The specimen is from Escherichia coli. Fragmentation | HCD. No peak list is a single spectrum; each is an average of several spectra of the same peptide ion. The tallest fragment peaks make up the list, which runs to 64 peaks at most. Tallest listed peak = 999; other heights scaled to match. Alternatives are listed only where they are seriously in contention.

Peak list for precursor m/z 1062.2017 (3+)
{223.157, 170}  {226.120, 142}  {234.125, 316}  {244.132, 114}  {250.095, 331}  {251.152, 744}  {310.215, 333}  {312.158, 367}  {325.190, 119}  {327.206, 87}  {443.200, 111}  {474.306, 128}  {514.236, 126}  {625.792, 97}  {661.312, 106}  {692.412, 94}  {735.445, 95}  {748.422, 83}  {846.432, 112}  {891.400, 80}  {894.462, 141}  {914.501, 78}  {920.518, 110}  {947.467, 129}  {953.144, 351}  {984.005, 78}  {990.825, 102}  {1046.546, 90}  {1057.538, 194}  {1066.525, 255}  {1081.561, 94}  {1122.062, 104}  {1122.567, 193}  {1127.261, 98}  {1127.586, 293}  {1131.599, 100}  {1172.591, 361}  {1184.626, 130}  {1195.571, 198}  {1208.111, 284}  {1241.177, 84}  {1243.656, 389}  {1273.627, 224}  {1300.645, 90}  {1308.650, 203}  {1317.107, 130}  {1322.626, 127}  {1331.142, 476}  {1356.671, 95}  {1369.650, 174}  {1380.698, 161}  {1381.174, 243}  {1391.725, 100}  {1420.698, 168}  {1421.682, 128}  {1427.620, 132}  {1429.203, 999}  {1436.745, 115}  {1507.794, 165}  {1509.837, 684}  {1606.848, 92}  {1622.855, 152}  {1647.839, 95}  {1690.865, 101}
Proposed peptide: LTIPVDMATEFMTQVAKLEGYQEDQAKK (near certain, 99%)
Monoisotopic mass: 3183.5832 Da
Bonds covered: 17 of 27
Organism: Escherichia coli
Annotated peaks: b3-H2O+ 310.215; int(PVD) 312.158; int(PVDM) 443.200; y4+ 474.306; int(PVDMA) 514.236; y7+ 846.432; y25+++ 953.144; y17++ 984.005; y26+++ 990.825; y18++ 1057.538; y9+ 1066.525; y19++ 1122.062; y19++ isotope 1122.567; y20++ 1172.591; y10+ 1195.571; y21++ 1208.111; y22++ 1273.627; y11+ 1308.650; y23-NH3++ 1322.626; y23++ 1331.142; y25-NH3++ 1420.698; y25++ 1429.203; y12+ 1436.745; y13+ 1507.794; y14+ 1606.848